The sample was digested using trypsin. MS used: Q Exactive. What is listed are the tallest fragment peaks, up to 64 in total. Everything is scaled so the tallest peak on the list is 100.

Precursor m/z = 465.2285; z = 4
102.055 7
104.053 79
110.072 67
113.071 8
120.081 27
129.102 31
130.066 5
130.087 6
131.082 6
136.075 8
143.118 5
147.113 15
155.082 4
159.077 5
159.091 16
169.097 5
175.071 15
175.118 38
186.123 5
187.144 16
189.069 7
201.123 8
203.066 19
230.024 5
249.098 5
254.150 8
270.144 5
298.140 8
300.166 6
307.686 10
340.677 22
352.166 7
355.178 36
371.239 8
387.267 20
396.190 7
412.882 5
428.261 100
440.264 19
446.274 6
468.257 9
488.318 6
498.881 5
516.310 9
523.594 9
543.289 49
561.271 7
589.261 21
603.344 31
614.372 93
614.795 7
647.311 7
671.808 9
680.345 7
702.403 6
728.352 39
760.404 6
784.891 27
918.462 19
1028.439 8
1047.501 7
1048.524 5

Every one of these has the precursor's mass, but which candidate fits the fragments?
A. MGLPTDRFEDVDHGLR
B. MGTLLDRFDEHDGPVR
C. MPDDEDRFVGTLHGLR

Pick B, MGTLLDRFDEHDGPVR.

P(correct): 0.99
Assignments: 175.12 = y(1); 371.24 = y(3); 186.12 = y(3)^2+; 428.26 = y(4); 543.29 = y(5); 680.35 = y(6); 340.68 = y(6)^2+; 671.81 = y(11)^2+; 728.35 = y(12)^2+; 784.89 = y(13)^2+; 523.59 = y(13)^3+; 189.07 = b(2); 396.19 = y(7)-H2O^2+; 131.08 = int GT-CO; 155.08 = int GP; 159.08 = int GT; 254.15 = int GPV; 102.06 = immonium E; 104.05 = immonium M; 110.07 = immonium H; 120.08 = immonium F